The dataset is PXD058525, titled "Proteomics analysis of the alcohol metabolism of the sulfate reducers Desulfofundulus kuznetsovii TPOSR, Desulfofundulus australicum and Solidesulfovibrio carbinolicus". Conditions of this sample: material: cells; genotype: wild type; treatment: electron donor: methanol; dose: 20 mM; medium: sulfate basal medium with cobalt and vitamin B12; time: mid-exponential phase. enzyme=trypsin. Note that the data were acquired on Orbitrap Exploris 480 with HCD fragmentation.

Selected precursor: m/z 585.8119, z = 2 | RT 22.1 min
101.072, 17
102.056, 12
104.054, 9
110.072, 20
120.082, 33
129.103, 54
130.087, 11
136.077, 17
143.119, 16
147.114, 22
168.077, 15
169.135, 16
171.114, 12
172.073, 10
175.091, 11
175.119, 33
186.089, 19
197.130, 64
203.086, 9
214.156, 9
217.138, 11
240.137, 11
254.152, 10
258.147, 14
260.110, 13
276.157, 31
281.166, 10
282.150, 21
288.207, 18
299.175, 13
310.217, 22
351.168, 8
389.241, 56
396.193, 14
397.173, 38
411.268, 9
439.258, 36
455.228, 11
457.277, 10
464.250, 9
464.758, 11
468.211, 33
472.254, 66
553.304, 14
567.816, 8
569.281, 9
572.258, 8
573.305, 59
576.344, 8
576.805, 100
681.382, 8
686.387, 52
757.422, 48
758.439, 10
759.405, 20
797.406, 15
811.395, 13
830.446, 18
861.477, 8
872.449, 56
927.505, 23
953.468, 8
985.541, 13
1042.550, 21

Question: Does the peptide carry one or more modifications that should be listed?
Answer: The answer is no.

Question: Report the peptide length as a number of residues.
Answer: 11 residues.

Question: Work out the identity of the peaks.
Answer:
y1	175.119
y4	472.254
y5	573.305
y6	686.387
y7	757.422
y8	872.449
y9	985.541
y10	1042.550
b2	186.089
b3	299.175
y4-NH3	455.228
b2-H2O	168.077
b3-H2O	281.166
b3-NH3	282.150
b4-H2O	396.193
b4-NH3	397.173
b5-NH3	468.211
a1	101.072
precursor-H2O^2	576.805
internal GL-CO	143.119
internal GL	171.114
immonium E	102.056

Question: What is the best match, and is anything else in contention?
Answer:
- QGLDALTPAER: 0.99

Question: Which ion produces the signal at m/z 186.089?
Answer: The annotation at m/z 186.089 is b2, which stands for the first 2 residues (QG), charge 1+.

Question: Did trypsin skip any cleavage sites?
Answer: No site was missed.

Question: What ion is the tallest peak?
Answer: m/z 576.805: precursor-H2O^2, the whole peptide after loss of water.

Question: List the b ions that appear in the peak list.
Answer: b2 and b3.